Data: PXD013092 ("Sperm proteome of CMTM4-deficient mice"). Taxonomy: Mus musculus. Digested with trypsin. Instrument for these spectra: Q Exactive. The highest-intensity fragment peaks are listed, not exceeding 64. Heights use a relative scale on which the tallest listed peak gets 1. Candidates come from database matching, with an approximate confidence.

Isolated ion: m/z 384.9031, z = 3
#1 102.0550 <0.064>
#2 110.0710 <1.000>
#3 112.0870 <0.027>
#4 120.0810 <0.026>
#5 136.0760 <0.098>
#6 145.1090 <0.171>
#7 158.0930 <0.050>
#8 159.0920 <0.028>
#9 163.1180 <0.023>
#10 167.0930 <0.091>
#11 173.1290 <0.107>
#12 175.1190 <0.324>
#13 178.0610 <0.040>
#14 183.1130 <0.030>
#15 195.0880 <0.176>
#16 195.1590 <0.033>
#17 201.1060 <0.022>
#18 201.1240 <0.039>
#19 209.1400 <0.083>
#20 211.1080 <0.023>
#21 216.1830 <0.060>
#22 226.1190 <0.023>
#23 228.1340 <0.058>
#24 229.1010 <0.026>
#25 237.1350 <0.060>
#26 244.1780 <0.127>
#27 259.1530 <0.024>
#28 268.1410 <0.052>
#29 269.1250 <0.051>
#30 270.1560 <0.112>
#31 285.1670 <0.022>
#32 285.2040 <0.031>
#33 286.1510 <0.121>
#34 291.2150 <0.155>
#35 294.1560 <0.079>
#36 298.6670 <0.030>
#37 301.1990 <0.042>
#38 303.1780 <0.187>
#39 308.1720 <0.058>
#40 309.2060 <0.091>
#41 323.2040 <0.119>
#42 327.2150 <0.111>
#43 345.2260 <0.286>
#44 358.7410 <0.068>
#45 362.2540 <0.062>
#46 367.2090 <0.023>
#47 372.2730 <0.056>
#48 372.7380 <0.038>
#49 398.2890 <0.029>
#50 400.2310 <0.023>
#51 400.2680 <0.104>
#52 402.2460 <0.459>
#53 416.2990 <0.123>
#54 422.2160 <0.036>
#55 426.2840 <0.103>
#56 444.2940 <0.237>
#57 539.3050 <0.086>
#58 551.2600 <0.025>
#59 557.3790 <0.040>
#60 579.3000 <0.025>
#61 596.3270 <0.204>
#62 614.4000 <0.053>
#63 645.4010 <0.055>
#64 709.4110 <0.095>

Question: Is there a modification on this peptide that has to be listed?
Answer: Yes, the peptide is modified: an iTRAQ 4-plex tag on the N-terminus.

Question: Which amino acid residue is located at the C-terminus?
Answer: That is arginine (R).

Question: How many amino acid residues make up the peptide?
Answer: The peptide has 9 residues.

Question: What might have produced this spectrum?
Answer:
* (+144.10)-VTVLGHVQR (near certain, 99%)

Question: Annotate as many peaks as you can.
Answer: 110.0710 = H immonium; 112.0870 = R-17 immonium; 145.1090 = intact tag; 158.0930 = y1-17; 167.0930 = internal GH-28; 173.1290 = internal TV-28; 175.1190 = y1; 183.1130 = internal TV-18; 195.0880 = internal GH; 201.1240 = internal TV; 209.1400 = internal HV-28; 216.1830 = a1; 228.1340 = internal VQ; 237.1350 = internal HV; 244.1780 = b1; 270.1560 = y4^2; 285.1670 = y2-18; 286.1510 = y2-17; 294.1560 = internal GHV; 298.6670 = y5^2; 303.1780 = y2; 308.1720 = internal LGH; 327.2150 = b2-18; 345.2260 = b2; 402.2460 = y3; 416.2990 = a3; 422.2160 = internal GHVQ; 426.2840 = b3-18; 444.2940 = b3; 539.3050 = y4; 557.3790 = b4; 579.3000 = y5-17; 596.3270 = y5; 614.4000 = b5; 709.4110 = y6